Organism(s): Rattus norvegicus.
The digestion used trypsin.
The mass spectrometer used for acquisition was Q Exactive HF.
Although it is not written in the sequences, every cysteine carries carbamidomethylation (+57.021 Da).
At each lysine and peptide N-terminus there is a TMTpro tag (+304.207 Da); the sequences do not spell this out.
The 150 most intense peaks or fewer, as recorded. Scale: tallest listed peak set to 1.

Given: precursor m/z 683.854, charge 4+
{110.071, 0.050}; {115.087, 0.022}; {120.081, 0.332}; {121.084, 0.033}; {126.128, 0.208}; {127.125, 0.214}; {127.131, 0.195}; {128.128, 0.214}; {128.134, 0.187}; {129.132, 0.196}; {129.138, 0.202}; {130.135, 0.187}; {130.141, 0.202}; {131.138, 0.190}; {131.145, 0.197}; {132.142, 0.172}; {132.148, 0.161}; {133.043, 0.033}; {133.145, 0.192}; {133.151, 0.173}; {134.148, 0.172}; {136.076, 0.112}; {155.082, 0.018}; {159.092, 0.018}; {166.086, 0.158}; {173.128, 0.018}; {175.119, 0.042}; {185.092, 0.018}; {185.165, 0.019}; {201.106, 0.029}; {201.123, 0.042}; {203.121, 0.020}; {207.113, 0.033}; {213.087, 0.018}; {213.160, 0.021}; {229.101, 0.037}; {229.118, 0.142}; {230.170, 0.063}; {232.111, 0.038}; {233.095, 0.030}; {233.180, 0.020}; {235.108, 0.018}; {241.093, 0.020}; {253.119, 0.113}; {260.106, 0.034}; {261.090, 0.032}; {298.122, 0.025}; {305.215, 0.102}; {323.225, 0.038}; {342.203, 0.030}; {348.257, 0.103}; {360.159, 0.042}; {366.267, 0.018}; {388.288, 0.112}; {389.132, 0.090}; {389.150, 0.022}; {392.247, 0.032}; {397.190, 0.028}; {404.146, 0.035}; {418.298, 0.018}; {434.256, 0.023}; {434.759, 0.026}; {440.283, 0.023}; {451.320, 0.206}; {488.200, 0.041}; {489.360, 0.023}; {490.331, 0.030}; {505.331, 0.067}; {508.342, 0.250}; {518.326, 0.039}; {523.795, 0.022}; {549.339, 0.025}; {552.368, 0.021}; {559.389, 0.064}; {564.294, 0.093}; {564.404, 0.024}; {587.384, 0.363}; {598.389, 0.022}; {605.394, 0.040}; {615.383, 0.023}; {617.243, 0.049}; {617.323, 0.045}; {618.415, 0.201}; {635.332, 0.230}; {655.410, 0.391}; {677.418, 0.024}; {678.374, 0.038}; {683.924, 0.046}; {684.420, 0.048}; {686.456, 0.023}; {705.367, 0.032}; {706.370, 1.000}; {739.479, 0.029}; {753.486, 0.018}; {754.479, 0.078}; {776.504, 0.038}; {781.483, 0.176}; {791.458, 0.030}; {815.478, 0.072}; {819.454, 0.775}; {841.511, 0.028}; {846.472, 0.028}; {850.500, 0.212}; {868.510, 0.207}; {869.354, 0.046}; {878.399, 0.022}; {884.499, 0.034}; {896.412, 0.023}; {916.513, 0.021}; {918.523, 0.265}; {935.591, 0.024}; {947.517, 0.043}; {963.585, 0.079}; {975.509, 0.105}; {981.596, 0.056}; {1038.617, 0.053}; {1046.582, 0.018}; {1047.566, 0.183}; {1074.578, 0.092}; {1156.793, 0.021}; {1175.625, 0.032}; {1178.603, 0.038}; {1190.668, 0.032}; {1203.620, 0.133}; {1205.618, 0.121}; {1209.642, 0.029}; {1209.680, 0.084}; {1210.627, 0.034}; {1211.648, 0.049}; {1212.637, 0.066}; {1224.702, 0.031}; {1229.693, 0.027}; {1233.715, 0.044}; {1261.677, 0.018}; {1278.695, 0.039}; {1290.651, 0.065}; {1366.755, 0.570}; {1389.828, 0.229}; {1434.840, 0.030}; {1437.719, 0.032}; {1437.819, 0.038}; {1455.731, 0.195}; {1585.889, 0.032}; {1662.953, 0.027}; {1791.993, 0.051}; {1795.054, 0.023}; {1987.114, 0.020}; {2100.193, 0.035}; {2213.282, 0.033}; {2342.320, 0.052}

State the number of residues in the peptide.
Length: 20 residues.

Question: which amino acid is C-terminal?
Residue: phenylalanine (F).

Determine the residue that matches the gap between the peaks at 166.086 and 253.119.
For a gap of 87.033, the match is serine (S), with residue mass 87.032.

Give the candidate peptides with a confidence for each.
1) SGDAAIVEMVPGKPMCVESF [secure, 99%]

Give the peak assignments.
166.086: y1 | 253.119: y2 | 869.354: y7 | 1455.731: y10 | 392.247: b1 | 564.294: b3 | 635.332: b4 | 706.370: b5 | 819.454: b6 | 918.523: b7 | 1047.566: b8 | 1178.603: b9 | 1046.582: b15 2+ | 235.108: y2-H2O | 1437.719: y10-H2O | 617.323: b4-H2O | 678.374: a5 | 791.458: a6 | 342.203: int. IVE | 360.159: int. VEM | 389.132: int. PMC | 389.150: int. CVE | 488.200: int. PMCV | 587.384: int. PGK | 617.243: int. PMCVE | 686.456: int. VPGK | 815.478: int. PGKPM | 975.509: int. PGKPMC | 120.081: F immonium | 133.043: C(cam) immonium | 305.215: tag ion | 126.128: reporter | 127.125: reporter | 127.131: reporter | 128.128: reporter | 128.134: reporter | 129.132: reporter | 129.138: reporter | 130.135: reporter | 130.141: reporter | 131.138: reporter | 131.145: reporter | 132.142: reporter | 132.148: reporter | 133.145: reporter | 133.151: reporter | 134.148: reporter | 121.084: F immonium isotope

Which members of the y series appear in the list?
y1, y2, y7 and y10.

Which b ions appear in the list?
b1, b3, b4, b5, b6, b7, b8, b9 and b15.